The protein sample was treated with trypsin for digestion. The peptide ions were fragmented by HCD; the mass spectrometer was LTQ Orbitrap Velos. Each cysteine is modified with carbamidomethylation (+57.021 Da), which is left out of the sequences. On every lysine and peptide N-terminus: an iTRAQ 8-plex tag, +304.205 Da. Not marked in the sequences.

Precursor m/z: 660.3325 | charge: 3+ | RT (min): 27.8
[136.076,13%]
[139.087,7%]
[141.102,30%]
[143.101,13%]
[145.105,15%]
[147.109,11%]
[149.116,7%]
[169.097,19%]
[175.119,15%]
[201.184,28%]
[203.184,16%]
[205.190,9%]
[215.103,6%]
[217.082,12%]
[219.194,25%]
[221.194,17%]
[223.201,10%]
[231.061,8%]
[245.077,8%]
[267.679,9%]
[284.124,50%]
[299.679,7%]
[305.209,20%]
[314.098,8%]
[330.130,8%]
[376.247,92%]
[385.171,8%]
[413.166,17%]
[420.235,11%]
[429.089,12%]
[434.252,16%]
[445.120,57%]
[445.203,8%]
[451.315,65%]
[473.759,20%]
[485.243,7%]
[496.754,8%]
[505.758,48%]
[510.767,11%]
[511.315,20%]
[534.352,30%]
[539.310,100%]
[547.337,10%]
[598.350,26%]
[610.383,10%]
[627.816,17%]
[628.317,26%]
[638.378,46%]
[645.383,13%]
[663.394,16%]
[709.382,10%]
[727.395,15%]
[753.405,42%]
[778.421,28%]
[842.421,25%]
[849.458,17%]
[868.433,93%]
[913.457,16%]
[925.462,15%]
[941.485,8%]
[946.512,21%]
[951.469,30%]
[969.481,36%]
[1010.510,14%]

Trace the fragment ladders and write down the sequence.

Precursor at m/z 660.3325 and 3+, hence neutral mass 1977.976 Da.

In the y series, reading runs from the C-terminus and begins at water plus a proton (19.018):
y1 451.315: +432.297 = K(+304.21)
y2 598.350: +147.035 = M(+15.99)
y3 727.395: +129.045 = E
y4 842.421: +115.026 = D
y5 913.457: +71.036 = A
y6 1010.510: +97.053 = P
Gap between the last y ion and the whole peptide (MH+): 968.47 = a gap, not read here

b series (read from the N-terminus; start 1.007, a proton):
b1 376.247: +375.240 = A with the terminal +304.21
b2 539.310: +163.063 = Y
b3 638.378: +99.068 = V
b4 753.405: +115.027 = D
b5 868.433: +115.028 = D
b6 969.481: +101.048 = T

The peptide AYVDDTPADEM(ox)K is the match, with a theoretical mass of 1977.981 Da.

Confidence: very strong
Ions assigned:
* 136.076 = imm Y
* 141.102 = internal-PA-CO
* 169.097 = internal-PA
* 215.103 = internal-VD
* 217.082 = internal-DT
* 231.061 = internal-DD
* 245.077 = internal-DE
* 267.679 = y2-CH4SO 2+
* 284.124 = internal-PAD
* 299.679 = y2 2+
* 305.209 = cleaved tag
* 330.130 = internal-VDD
* 376.247 = b1
* 385.171 = internal-DTPA
* 413.166 = internal-PADE
* 451.315 = y1
* 473.759 = y6-CH4SO 2+
* 496.754 = y6-H2O 2+
* 505.758 = y6 2+
* 511.315 = a2
* 534.352 = y2-CH4SO
* 539.310 = b2
* 598.350 = y2
* 610.383 = a3
* 638.378 = b3
* 663.394 = y3-CH4SO
* 709.382 = y3-H2O
* 727.395 = y3
* 753.405 = b4
* 778.421 = y4-CH4SO
* 842.421 = y4
* 849.458 = y5-CH4SO
* 868.433 = b5
* 913.457 = y5
* 941.485 = a6
* 946.512 = y6-CH4SO
* 951.469 = b6-H2O
* 969.481 = b6
* 1010.510 = y6